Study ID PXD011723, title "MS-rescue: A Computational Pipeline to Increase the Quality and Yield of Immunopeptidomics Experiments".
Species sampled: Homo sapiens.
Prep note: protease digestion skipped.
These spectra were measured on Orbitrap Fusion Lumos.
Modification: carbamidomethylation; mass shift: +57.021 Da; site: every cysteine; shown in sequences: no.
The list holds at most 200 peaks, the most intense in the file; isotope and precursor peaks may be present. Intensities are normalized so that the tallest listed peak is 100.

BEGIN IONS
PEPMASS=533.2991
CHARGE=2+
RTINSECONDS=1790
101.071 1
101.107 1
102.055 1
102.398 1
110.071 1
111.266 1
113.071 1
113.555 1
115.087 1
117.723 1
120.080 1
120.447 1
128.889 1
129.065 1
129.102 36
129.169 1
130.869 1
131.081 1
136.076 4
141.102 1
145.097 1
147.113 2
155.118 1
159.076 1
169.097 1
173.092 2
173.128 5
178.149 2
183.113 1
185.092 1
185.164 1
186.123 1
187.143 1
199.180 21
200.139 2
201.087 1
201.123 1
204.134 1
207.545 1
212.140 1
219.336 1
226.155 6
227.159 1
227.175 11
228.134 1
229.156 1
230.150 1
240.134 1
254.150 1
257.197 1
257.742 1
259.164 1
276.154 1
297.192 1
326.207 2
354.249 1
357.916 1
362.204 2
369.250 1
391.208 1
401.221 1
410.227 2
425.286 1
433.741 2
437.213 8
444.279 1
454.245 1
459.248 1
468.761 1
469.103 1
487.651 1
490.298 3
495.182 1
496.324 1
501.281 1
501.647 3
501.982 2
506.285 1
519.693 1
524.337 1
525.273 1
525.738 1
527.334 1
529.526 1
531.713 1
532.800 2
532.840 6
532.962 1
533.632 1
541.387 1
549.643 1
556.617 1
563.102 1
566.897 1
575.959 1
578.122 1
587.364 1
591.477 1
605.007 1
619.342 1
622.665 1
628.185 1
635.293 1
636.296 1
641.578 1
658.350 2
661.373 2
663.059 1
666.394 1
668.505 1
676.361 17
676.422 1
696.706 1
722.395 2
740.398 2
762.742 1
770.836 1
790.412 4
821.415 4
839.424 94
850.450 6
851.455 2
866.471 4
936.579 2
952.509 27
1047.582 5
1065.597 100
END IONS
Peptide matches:
#1 LLYGEKGTGK	0.99
Chemical formula: C48H80N12O15
Calculated mass: 1064.5866 Da
Intensity explained: 69%
Cleavages seen: 8 of 9
From protein: Small ribosomal subunit protein mS29 (DAP3, P51398)
Residues: 125-134
Organism: Homo sapiens
Observed mass: 1064.584 Da
Annotated peaks:
101.107	imm. K
102.055	imm. E
129.102	y1-H2O
131.081	internal GT-CO
136.076	imm. Y
147.113	y1
159.076	internal GT
186.123	y2-H2O
199.180	a2
204.134	y2
227.175	b2
362.204	y4
490.298	y5
619.342	y6
658.350	y7-H2O
676.361	y7
821.415	y8-H2O
839.424	y8
952.509	y9
1065.597	p